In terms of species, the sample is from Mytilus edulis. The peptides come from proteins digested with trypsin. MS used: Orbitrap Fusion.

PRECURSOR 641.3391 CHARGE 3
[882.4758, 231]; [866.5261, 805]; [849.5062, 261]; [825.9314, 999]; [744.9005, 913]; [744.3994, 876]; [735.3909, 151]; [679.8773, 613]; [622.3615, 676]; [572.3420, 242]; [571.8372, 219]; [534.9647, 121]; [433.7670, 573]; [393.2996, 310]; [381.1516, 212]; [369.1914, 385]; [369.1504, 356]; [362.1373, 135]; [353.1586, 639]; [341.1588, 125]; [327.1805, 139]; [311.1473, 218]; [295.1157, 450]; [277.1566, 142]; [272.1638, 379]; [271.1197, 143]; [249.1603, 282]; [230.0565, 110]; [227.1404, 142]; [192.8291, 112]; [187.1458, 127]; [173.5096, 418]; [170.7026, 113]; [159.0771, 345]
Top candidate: SALYEDTYIPEVIRPR
Certainty: near certain, 99%
Mods: none | Chemical formula: C87H136N22O27 | Mass error: +0.5 ppm | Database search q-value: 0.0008 | Measured neutral mass: 1920.995 Da
Annotated peaks: 866.5261: y7; 433.7670: y7++; 571.8372: y9++; 622.3615: y10++; 679.8773: y11++; 744.3994: y12++; 882.4758: y14++; 159.0771: b2; 272.1638: b3; 825.9314: b14++; 849.5062: y7-NH3; 735.3909: y12-H2O++; 249.1603: internal-LY-CO; 277.1566: internal-LY; 572.3420: y9++ M+1; 744.9005: y12++ M+1